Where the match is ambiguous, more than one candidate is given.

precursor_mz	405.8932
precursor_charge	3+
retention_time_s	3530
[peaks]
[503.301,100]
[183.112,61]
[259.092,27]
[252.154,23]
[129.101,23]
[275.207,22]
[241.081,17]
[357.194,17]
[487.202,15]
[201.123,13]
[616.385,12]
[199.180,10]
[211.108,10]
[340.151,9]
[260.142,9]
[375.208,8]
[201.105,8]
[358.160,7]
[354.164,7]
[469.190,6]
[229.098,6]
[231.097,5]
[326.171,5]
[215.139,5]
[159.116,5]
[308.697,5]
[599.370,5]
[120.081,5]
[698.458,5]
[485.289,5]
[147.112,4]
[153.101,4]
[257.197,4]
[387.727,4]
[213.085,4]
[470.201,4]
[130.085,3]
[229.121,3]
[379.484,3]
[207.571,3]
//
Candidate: EVEEIIPMKK
Estimated confidence: high, 99%
Theoretical neutral mass: 1214.6581 Da | Error: -0.2 ppm | Share of listed intensity explained: 72% | Bond coverage: 7 of 9 | Measured neutral mass: 1214.658 Da | Residues whose order the peaks leave open: E1-V2, P7-M8
Explained peaks: 129.101 = y1-18, 130.085 = y1-17, 147.112 = y1, 201.105 = int PM-28, 201.123 = a2, 211.108 = b2-18, 229.098 = int PM, 229.121 = b2, 231.097 = int EE-28, 241.081 = int EE-18, 252.154 = y4^2+, 257.197 = y2-18, 259.092 = int EE, 260.142 = int MK, 275.207 = y2, 308.697 = y5^2+, 340.151 = b3-18, 357.194 = int PMK, 358.160 = b3, 469.190 = b4-18, 485.289 = y4-18, 487.202 = b4, 503.301 = y4, 616.385 = y5

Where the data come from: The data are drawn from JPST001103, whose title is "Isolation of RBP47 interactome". Origin (species): Arabidopsis thaliana. The sample: material: leaf; extract: anti-GFP immunoprecipitate, on-bead tryptic digest. Digestion enzyme: trypsin. Instrument used: LTQ Orbitrap.